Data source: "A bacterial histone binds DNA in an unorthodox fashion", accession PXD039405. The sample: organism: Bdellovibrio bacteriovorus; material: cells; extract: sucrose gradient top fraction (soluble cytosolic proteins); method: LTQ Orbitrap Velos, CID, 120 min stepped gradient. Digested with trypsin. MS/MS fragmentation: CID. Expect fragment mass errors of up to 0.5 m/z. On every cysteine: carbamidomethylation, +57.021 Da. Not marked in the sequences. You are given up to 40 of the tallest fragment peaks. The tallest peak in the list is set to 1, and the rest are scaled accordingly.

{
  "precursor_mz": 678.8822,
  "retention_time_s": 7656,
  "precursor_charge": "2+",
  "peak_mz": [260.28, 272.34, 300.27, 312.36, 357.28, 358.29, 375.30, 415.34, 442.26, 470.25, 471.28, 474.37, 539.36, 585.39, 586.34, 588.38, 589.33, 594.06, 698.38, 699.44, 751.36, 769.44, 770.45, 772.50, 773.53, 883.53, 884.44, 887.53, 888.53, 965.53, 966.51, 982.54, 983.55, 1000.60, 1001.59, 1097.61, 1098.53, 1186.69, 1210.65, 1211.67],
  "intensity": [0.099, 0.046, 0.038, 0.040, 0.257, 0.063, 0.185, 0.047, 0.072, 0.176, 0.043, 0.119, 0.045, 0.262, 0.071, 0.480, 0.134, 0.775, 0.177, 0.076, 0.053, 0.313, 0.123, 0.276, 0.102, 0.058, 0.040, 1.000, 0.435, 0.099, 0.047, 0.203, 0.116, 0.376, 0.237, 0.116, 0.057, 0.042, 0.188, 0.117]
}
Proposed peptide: GLWIDLANVDIK
Posterior probability: 99%
Chemical formula: C63H101N15O18
Monoisotopic mass: 1355.7449 Da
Precursor error: +3.6 ppm
Share of listed intensity explained: 95%
Protein: Uncharacterized RNA methyltransferase Bd2056 (Bd2056, Q6MLF5)
Observed mass: 1355.750 Da
Fragment annotation: 260.28 is y2 | 357.28 is b3 | 375.30 is y3 | 442.26 is a4 | 470.25 is b4 | 471.28 is b4 13C | 474.37 is y4 | 585.39 is b5 | 586.34 is b5 13C | 588.38 is y5 | 589.33 is y5 13C | 594.06 is y10 2+ | 698.38 is b6 | 699.44 is b6 13C | 751.36 is b7-H2O | 769.44 is b7 | 770.45 is b7 13C | 772.50 is y7 | 773.53 is y7 13C | 883.53 is b8 | 884.44 is b8 13C | 887.53 is y8 | 888.53 is y8 13C | 965.53 is b9-NH3 | 966.51 is b9-NH3 13C | 982.54 is b9 | 1000.60 is y9 | 1001.59 is y9 13C | 1097.61 is b10 | 1098.53 is b10 13C | 1186.69 is y10 | 1210.65 is b11 | 1211.67 is b11 13C